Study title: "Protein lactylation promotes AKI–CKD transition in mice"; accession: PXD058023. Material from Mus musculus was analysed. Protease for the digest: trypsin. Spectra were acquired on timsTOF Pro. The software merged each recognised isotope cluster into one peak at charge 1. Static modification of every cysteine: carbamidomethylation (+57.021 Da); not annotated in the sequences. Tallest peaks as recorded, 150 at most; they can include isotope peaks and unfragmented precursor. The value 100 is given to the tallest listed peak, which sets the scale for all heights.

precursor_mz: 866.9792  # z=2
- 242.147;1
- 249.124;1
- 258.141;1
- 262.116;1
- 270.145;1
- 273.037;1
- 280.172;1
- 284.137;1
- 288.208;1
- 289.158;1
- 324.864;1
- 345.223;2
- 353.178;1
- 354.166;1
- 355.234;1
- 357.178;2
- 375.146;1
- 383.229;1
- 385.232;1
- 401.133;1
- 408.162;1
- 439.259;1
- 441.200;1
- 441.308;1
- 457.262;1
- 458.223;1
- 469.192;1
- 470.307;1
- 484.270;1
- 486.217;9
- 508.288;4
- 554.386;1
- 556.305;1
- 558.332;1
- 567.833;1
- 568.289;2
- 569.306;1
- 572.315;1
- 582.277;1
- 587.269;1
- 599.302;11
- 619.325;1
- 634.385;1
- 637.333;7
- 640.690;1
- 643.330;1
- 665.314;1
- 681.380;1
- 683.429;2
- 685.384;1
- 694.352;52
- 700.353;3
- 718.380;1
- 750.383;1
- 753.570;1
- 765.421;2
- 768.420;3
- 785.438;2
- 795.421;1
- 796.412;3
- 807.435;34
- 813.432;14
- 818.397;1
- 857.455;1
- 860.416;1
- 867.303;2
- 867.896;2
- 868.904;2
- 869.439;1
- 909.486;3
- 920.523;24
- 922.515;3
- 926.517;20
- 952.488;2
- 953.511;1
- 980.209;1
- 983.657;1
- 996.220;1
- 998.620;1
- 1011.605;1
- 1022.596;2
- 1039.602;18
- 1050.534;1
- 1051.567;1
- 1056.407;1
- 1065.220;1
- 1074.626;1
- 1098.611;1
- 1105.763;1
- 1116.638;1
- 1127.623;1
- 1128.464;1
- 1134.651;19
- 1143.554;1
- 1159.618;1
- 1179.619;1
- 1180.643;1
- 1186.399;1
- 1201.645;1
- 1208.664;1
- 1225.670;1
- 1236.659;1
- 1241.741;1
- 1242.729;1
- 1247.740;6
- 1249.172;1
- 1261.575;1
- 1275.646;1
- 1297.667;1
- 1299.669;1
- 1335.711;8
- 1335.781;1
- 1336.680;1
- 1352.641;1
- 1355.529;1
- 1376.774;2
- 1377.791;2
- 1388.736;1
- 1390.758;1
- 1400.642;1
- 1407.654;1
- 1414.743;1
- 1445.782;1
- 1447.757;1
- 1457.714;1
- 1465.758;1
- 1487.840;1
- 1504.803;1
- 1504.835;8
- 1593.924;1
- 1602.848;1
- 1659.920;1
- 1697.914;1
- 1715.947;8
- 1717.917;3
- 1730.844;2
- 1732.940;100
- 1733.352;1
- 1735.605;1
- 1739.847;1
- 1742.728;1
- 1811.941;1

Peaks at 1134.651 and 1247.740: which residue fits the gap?
It works out to 113.089, which fits leucine or isoleucine (L/I) (residue mass 113.084).

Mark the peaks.
345.223 → y3
508.288 → y4
637.333 → y5
694.352 → y6
807.435 → y7
920.523 → y8
1134.651 → y9
567.833 → y9²⁺
1247.740 → y10
1376.774 → y11
1504.835 → y12
357.178 → b3
486.217 → b4
599.302 → b5
813.432 → b6
926.517 → b7
1039.602 → b8
1225.670 → b10
1388.736 → b11
619.325 → y5-H2O
1116.638 → y9-H2O
1602.848 → y13-NH3
469.192 → b4-NH3
582.277 → b5-NH3
795.421 → b6-H2O
796.412 → b6-NH3
909.486 → b7-NH3
458.223 → a4
785.438 → a6
1011.605 → a8
1732.940 → p
441.308 → int. LK(hib)L
457.262 → int. ELK(hib)
554.386 → int. LK(hib)LI

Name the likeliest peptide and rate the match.
LDQELK(hib)LIGEYGLR
Match confidence: 90%
Next best: none found

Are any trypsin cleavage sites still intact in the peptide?
The peptide contains none.

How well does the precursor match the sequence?
Computed m/z 866.9776, giving +1.8 ppm error.

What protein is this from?
Small ribosomal subunit protein uS4 (Rps9, Q6ZWN5), residues 25 to 38.